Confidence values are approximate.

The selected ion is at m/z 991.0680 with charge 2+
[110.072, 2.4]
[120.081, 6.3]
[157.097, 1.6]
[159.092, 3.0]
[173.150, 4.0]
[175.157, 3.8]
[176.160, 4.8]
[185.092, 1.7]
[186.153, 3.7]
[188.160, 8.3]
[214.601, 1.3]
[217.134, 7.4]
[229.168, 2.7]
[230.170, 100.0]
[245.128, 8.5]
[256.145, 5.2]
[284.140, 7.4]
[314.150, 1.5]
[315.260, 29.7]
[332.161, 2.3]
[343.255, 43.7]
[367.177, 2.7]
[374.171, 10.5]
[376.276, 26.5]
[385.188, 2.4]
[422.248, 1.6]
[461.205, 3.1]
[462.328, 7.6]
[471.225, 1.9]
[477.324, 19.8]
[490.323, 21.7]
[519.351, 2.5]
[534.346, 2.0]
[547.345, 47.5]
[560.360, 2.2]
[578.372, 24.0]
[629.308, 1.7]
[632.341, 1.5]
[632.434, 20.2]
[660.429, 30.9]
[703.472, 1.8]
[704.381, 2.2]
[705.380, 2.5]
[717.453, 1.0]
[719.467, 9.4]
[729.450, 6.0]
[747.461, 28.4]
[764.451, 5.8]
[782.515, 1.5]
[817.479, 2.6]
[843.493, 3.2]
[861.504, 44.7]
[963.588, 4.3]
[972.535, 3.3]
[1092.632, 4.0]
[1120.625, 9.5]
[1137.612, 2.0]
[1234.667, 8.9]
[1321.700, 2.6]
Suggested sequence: [TMT6plex]-LFGLSPFEPWTTK[TMT6plex] 99%
Cleavages seen: 11 of 12; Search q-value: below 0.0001; Source protein: NADH dehydrogenase [ubiquinone] 1 alpha subcomplex subunit 9, mitochondrial (Ndufa9, Q9DC69); Protein's organism: Mus musculus; Precursor neutral mass: 1980.121 Da
Marked peaks: 120.08 -> Imm-F, 157.10 -> internal SP-CO, 159.09 -> Imm-W, 185.09 -> internal SP, 217.13 -> internal PF-CO, 230.17 -> whole tag, 245.13 -> internal PF, 256.15 -> internal PW-CO, 284.14 -> internal PW, 314.15 -> internal SPF-H2O, 315.26 -> a1, 332.16 -> internal SPF, 343.26 -> b1, 367.18 -> internal PWT-H2O, 374.17 -> internal PFE, 376.28 -> y1, 385.19 -> internal PWT, 461.21 -> internal SPFE, 462.33 -> a2, 471.23 -> internal PFEP, 477.32 -> y2, 490.32 -> b2, 519.35 -> a3, 547.35 -> b3, 560.36 -> y3-H2O, 578.37 -> y3, 632.43 -> a4, 660.43 -> b4, 719.47 -> a5, 729.45 -> b5-H2O, 747.46 -> b5, 764.45 -> y4, 843.49 -> y5-H2O, 861.50 -> y5, 972.54 -> y6-H2O, 1092.63 -> a8, 1120.63 -> b8, 1137.61 -> y7, 1234.67 -> y8, 1321.70 -> y9

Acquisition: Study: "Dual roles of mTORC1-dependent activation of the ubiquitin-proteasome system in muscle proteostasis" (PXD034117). The sample was obtained from Mus musculus. Conditions of this sample: material: skeletal muscle. The peptides come from proteins digested with trypsin. Data acquired on Q Exactive HF.